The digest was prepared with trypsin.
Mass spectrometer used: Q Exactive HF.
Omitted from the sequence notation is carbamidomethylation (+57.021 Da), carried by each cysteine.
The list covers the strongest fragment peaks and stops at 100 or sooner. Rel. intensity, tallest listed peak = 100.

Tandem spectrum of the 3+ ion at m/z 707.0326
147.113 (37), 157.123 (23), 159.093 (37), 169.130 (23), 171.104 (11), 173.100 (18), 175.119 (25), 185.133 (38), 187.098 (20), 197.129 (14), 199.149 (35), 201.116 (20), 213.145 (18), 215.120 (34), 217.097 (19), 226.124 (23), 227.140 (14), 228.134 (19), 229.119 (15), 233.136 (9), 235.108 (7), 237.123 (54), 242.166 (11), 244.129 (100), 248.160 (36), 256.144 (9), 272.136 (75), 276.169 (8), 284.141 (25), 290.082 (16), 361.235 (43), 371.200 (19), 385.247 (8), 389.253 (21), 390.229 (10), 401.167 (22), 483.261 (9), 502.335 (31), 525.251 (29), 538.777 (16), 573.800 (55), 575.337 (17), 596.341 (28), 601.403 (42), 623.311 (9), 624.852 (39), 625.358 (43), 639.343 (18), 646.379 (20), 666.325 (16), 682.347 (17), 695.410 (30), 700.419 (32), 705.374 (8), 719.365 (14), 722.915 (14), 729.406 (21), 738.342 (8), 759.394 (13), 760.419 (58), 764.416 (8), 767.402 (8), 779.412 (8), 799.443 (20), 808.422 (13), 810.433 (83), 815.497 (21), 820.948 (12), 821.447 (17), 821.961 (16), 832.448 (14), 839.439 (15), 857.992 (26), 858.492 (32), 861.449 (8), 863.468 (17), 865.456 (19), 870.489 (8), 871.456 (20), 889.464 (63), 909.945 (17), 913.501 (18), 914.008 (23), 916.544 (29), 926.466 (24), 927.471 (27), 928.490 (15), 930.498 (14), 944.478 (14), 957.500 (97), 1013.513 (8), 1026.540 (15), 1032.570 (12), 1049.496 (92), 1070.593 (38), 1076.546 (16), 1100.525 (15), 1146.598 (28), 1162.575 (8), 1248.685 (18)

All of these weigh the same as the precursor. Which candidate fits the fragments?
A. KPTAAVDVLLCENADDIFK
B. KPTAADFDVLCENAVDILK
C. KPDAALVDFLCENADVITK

The peptide is KPDAALVDFLCENADVITK (C). Matched b and y fragment ions: 1 for A, 1 for B and 15 for C.

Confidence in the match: highly likely
Peaks accounted for:
147.113 → y1
248.160 → y2
483.261 → b5
525.251 → y9^2
575.337 → y5
596.341 → b6
646.379 → y6
695.410 → b7
760.419 → y7
810.433 → b8
871.456 → y8-H2O
889.464 → y8
927.471 → b17-H2O^2
957.500 → b9
1049.496 → y9
1070.593 → b10
1162.575 → y10